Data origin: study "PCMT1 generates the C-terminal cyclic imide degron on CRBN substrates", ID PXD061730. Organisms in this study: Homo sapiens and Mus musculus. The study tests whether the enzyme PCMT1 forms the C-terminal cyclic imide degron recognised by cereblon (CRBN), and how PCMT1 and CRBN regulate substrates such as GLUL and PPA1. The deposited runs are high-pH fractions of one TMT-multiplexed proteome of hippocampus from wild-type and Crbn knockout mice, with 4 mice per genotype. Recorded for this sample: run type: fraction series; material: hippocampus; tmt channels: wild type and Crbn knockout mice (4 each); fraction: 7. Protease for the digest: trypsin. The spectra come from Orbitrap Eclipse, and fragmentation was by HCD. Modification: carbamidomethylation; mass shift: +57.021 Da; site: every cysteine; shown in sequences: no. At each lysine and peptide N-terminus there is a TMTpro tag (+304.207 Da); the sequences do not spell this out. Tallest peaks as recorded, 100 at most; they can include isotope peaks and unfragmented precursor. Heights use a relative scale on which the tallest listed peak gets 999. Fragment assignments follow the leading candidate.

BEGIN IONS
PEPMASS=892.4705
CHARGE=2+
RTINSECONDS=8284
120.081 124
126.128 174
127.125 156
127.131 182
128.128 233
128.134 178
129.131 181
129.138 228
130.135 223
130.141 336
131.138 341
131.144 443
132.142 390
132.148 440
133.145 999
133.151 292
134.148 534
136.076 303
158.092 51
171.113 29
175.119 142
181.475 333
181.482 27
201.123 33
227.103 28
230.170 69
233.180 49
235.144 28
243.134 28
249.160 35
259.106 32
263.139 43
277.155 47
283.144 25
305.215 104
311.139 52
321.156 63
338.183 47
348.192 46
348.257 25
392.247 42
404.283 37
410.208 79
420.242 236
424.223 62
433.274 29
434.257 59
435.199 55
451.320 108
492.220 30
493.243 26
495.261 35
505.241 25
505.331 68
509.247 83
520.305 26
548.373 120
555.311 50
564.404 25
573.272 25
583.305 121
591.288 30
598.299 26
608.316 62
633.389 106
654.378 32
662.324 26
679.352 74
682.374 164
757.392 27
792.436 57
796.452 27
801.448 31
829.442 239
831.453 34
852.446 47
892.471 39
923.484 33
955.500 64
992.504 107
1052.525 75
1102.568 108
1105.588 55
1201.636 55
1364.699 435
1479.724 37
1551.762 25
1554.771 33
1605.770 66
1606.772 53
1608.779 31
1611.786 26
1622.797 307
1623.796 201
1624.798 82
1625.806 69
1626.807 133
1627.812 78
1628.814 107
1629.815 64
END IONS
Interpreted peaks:
120.081 → imm. F
126.128 → tag reporter
127.125 → tag reporter
127.131 → tag reporter
128.128 → tag reporter
128.134 → tag reporter
129.131 → tag reporter
129.138 → tag reporter
130.135 → tag reporter
130.141 → tag reporter
131.138 → tag reporter
131.144 → tag reporter
132.142 → tag reporter
132.148 → tag reporter
133.145 → tag reporter
133.151 → tag reporter
134.148 → tag reporter
136.076 → imm. Y
158.092 → y1-NH3
171.113 → internal AV
175.119 → y1
235.144 → internal YV-CO
249.160 → internal YL-CO
263.139 → internal YV
277.155 → internal YL
283.144 → internal FY-CO
305.215 → whole tag
311.139 → internal FY
321.156 → y2-NH3
338.183 → y2
348.192 → internal YLA
392.247 → a1
410.208 → internal YVF
420.242 → b1
424.223 → internal FYL
435.199 → y3-NH3
492.220 → y4-NH3
495.261 → internal FYLA
509.247 → y4
555.311 → a2
573.272 → internal YVFY
583.305 → b2
591.288 → y5-NH3
608.316 → y5
654.378 → a3
662.324 → y6-NH3
679.352 → y6
682.374 → b3
792.436 → y7
801.448 → a4
829.442 → b4
892.471 → p 2+
955.500 → y8
992.504 → b5
1102.568 → y9
1105.588 → b6
1201.636 → y10
1364.699 → y11
Matches:
1) DYVFYLAVGNYR	confident, 99%
Modifications: only the fixed ones
Calculated mass: 1782.9266 Da
Intensity explained: 76%
Backbone bonds with an ion: 10 of 11
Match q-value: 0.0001